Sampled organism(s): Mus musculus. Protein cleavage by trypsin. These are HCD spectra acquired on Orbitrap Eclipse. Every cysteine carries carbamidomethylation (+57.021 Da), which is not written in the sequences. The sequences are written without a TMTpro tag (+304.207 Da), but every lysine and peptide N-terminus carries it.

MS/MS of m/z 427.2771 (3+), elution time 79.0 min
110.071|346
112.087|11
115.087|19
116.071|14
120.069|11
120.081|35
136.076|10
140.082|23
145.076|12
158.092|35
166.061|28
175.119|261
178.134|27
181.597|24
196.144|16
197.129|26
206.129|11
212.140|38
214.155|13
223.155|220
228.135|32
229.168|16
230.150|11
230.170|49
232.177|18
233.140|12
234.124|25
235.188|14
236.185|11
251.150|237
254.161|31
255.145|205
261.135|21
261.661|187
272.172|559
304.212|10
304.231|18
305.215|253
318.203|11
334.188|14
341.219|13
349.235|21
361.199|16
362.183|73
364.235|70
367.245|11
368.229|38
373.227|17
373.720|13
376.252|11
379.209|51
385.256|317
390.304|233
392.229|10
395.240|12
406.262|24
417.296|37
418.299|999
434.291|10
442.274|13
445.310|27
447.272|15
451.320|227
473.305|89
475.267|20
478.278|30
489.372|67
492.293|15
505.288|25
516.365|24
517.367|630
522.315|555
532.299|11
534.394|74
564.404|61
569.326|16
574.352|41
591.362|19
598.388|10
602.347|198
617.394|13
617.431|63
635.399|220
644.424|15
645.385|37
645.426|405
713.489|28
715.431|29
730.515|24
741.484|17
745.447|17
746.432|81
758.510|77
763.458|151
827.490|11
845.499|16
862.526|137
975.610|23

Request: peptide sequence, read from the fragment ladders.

Converting the precursor at m/z 427.2771 (3+) to neutral mass gives 1278.809 Da.

y series, C-terminal residue first, counted from water plus a proton (19.018):
y1 175.119: +156.101 = R
y2 272.172: +97.053 = P
y3 385.256: +113.084 = L/I
y4 522.315: +137.059 = H
y5 635.399: +113.084 = L/I
y6 763.458: +128.059 = Q
y7 862.526: +99.068 = V
Beyond the last y ion, up to the whole peptide (MH+): 417.29 = L/I with the terminal +304.21

b ladder, read from the N-terminal end, beginning with a proton (1.007):
b1 418.299: +417.292 = L/I with the terminal +304.21
b2 517.367: +99.068 = V
b3 645.426: +128.059 = Q
b4 758.510: +113.084 = L/I

Assigned peptide LVQIHIPR, theoretical mass 1278.810 Da. The masses do not tell L from I, so that choice is not read from the ladders.

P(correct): 99%
Ion assignments: 110.071 immonium H, 112.087 immonium R-NH3, 158.092 y1-NH3+, 175.119 y1+, 223.155 IH-CO internal, 228.135 VQ internal, 251.150 IH internal, 254.161 y2-H2O+, 255.145 y2-NH3+, 261.661 y4++, 272.172 y2+, 305.215 tag ion, 318.203 y5++, 341.219 VQI internal, 364.235 IHI internal, 367.245 y3-H2O+, 368.229 y3-NH3+, 373.720 y6-NH3++, 379.209 QIH internal, 385.256 y3+, 390.304 a1+, 418.299 b1+, 478.278 VQIH internal, 489.372 a2+, 492.293 QIHI internal, 505.288 y4-NH3+, 517.367 b2+, 522.315 y4+, 617.431 a3+, 635.399 y5+, 645.426 b3+, 730.515 a4+, 741.484 b4-NH3+, 746.432 y6-NH3+, 758.510 b4+, 763.458 y6+, 845.499 y7-NH3+, 862.526 y7+